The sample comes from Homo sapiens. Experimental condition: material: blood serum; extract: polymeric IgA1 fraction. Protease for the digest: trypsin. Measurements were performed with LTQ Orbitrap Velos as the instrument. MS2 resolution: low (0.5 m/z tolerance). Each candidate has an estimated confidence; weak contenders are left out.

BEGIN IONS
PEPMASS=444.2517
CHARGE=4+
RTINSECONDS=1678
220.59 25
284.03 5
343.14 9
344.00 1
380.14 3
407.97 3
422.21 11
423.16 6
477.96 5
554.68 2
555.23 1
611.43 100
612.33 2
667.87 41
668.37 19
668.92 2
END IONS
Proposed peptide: GGVQVLLQQWIEYIK
Estimated probability: 60%
Observed mass: 1772.978 Da
Peak assignments: none